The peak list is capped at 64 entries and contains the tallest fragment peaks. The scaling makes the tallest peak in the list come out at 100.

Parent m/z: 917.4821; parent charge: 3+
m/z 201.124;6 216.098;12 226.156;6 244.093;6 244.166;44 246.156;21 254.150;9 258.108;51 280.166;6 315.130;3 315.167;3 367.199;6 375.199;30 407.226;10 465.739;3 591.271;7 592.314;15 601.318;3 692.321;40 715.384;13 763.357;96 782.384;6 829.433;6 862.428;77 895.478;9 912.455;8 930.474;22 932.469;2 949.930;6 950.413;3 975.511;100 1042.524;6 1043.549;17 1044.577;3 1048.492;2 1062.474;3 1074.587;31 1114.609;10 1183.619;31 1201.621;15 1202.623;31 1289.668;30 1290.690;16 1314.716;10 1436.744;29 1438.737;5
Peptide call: KPMSATVNTLASIFSQVLVATTDEAR
Confidence: moderate
Competing matches: KPMSATVNTLASIFSQVIVATTDEAR (very low)
The I/L forms fit the peaks equally well.
Marked peaks (best match): 201.124 TV internal, 216.098 NT internal, 226.156 b2, 246.156 y2, 315.167 TVN internal, 375.199 y3, 465.739 b9++, 591.271 y5, 592.314 b12-H2O++, 601.318 b12++, 692.321 y6, 715.384 b7, 763.357 y7, 829.433 b8, 862.428 y8, 912.455 b9-H2O, 930.474 b9, 975.511 y9, 1043.549 b10, 1074.587 y10, 1114.609 b11, 1183.619 b12-H2O, 1201.621 b12, 1202.623 y11, 1289.668 y12, 1314.716 b13, 1436.744 y13

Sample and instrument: Origin (species): Arabidopsis thaliana. Sample details: strain: Col-0; material: roots; treatment: naphthyl acetic acid; dose: 5 µM; time: 3 days after treatment (17 days growth); medium: 0.3x Murashige and Skoog, 1% sucrose, liquid; extract: anti-GFP co-immunoprecipitation of crosslinked microsomes. Peptides were produced with trypsin as the protease. Mass spectrometer: Q Exactive.